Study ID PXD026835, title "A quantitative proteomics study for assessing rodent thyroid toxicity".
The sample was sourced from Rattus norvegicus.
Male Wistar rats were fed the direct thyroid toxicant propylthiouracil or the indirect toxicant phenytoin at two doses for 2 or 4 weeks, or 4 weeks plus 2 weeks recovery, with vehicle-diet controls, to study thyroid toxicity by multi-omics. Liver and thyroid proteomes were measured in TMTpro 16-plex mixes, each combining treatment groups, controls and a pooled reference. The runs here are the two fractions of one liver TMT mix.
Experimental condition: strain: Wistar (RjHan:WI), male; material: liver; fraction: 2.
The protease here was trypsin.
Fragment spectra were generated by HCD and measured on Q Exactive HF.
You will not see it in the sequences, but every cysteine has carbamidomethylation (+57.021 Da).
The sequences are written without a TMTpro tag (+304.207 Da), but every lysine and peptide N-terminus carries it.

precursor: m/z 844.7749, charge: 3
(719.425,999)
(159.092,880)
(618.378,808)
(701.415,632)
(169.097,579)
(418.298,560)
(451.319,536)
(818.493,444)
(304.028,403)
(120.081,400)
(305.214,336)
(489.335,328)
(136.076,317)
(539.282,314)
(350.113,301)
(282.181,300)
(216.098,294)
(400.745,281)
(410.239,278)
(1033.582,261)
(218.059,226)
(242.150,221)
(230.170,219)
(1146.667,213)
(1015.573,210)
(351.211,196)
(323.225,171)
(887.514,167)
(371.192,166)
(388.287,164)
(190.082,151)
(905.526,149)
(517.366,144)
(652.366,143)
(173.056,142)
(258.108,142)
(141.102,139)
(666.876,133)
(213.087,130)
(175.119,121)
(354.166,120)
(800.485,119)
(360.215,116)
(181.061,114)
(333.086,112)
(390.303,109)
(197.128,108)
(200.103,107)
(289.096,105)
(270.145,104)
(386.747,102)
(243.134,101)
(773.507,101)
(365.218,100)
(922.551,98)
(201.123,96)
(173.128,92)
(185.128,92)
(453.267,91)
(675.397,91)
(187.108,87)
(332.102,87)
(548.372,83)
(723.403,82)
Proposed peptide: LAETVSQLWPALQELAQCGN - 0.99
Modifications: only the fixed ones
Mass error: +0.6 ppm
Matched intensity: 70%
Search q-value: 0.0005
Precursor neutral mass: 2531.303 Da
Peak assignments:
141.102,internal PA-CO
159.092,imm W
169.097,internal PA
173.056,y2-NH3
173.128,internal TV-CO
185.128,internal AL
187.108,internal VS
190.082,y2
200.103,internal AQ
201.123,internal TV
216.098,internal SQ
218.059,internal CG
242.150,internal QL
243.134,internal EL
258.108,internal QE
282.181,internal PAL
289.096,internal QC
305.214,whole tag
332.102,y3-H2O
333.086,y3-NH3
350.113,y3
371.192,internal LQE
390.303,a1
410.239,internal PALQ
418.298,b1
489.335,b2
539.282,internal PALQE
618.378,b3
652.366,internal PALQEL
701.415,b4-H2O
719.425,b4
800.485,b5-H2O
818.493,b5
887.514,b6-H2O
905.526,b6
1015.573,b7-H2O
1033.582,b7
1146.667,b8